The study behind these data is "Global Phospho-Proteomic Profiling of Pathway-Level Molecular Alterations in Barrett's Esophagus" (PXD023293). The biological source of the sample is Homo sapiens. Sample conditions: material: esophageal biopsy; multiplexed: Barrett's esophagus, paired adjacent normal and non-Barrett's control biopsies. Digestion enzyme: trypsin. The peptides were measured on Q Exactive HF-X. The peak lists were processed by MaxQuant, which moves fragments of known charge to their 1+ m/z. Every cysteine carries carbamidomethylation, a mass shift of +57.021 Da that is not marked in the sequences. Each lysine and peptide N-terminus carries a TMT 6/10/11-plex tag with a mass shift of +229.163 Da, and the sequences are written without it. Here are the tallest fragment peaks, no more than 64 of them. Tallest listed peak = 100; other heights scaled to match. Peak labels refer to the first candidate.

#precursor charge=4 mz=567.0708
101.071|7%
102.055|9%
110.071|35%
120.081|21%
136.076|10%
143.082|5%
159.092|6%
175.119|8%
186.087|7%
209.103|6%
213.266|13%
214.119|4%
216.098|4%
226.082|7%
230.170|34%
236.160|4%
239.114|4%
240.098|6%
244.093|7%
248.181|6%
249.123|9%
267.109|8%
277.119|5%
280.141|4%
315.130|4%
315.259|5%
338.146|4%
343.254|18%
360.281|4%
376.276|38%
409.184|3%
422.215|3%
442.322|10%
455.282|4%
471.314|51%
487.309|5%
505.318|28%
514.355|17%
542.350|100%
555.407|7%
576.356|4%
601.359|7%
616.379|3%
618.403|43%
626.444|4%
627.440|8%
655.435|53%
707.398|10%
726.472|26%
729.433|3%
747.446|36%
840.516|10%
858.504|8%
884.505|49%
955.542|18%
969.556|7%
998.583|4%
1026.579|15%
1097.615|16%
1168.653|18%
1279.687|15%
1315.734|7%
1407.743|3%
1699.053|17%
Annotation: 376.276 y1 +K, 505.318 y2 +E, 618.403 y3 +L, 747.446 y4 +E, 884.505 y5 +H, 955.542 y6 +A, 1026.579 y7 +A, 343.254 b1 +L, 471.314 b2 +Q, 542.350 b3 +A, 655.435 b4 +L, 726.472 b5 +A, 840.516 b6 +N, 969.556 b7 +E, 1097.615 b8 +Q, 1168.653 b9 +A, 487.309 y2-H2O, 729.433 y4-H2O, 1279.687 y10-NH3, 1407.743 y11-H2O, 315.259 a1, 514.355 a3, 627.440 a4, 143.082 int(AA), 186.087 int(AN), 209.103 int(AH), 214.119 int(AAA), 216.098 int(NE-CO), 226.082 int(NE-H2O), 239.114 int(HE-CO), 244.093 int(NE), 267.109 int(HE), 280.141 int(AAH), 315.130 int(ANE), 338.146 int(AHE), 409.184 int(AAHE), 101.071 imm. Q, 102.055 imm. E, 110.071 imm. H, 230.170 whole tag
Best candidate: LQALANEQAAAAHELEK, probability 0.99
PTMs: only the fixed ones
Formula: C93[13C]8H167N25[15N]2O31
Monoisotopic mass: 2264.2530 Da
Precursor error: +0.5 ppm
Bonds covered: 16 of 16
Protein's organism: Homo sapiens
Stretches of unproven order: none